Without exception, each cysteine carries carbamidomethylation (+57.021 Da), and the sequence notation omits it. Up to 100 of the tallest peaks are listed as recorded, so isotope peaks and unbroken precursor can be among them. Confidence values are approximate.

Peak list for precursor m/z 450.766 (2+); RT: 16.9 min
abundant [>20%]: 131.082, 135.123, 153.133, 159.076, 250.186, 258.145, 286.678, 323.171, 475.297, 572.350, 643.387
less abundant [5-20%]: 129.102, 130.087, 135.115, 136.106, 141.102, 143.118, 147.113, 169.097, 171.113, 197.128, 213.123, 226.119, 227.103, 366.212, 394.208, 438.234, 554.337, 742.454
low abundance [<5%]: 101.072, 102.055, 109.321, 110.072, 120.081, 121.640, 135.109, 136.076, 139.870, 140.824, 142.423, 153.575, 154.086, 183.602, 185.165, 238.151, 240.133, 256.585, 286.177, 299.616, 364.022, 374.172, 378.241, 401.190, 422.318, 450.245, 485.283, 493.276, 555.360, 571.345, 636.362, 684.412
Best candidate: SAVAPPGAPK[Label:13C(6)]
Confidence in the match: 99%
Monoisotopic mass: 899.5172 Da
Intensity explained: 74%
Backbone bonds with an ion: 7 of 9
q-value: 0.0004
Organism: Mus musculus
Assignments: 131.082 = a2, 135.123 = y1-18, 136.106 = y1-17, 141.102 = internal AP-28, 143.118 = internal AV-28, 153.133 = y1, 159.076 = b2, 169.097 = internal AP, 171.113 = internal AV, 226.119 = internal PGA, 238.151 = y5^2, 240.133 = b3-18, 250.186 = y2, 258.145 = b3, 286.678 = y6^2, 323.171 = internal APPG, 378.241 = y4, 475.297 = y5, 572.350 = y6, 643.387 = y7, 742.454 = y8

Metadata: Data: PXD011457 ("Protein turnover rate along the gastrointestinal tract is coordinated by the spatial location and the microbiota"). This sample is of Mus musculus origin. Sample details: treatment: germ-free. The peptides come from proteins digested with trypsin. Which fragmentation method? HCD.